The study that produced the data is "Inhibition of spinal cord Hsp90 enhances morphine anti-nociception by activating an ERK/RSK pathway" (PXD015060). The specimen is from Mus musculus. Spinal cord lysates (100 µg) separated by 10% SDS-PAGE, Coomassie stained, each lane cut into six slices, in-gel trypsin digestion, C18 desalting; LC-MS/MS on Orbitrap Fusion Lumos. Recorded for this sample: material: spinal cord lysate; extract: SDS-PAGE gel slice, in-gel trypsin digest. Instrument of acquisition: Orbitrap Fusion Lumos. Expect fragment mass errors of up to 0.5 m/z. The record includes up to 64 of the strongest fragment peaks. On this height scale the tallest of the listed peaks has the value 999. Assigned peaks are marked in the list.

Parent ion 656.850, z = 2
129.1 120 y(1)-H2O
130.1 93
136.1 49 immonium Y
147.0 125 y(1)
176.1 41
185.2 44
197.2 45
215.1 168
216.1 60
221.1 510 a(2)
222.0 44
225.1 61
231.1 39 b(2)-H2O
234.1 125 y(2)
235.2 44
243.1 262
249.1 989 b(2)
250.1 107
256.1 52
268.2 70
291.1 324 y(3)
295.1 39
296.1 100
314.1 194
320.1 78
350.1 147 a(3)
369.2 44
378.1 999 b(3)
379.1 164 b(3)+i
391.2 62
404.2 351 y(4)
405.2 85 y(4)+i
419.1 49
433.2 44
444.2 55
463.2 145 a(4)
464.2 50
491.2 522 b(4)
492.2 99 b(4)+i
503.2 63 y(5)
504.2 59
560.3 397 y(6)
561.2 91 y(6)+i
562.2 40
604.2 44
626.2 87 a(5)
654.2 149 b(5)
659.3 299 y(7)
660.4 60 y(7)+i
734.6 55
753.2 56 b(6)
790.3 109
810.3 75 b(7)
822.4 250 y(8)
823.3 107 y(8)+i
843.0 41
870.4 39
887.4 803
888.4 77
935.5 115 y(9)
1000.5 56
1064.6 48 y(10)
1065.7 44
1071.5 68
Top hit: [Ammonia-loss]-QHELYVGVLGSK
Posterior probability: 99%
Other contenders: n/a
PTMs: ammonia loss on the N-terminus
Molecular formula: C60H93N15O18
Monoisotopic mass: 1311.6823 Da
Share of listed intensity explained: 67%
Protein: N(G),N(G)-dimethylarginine dimethylaminohydrolase 1 (Ddah1, Q9CWS0)
Position in protein: 46-57
Precursor neutral mass: 1311.685 Da
Order taken from the database: Q1-H2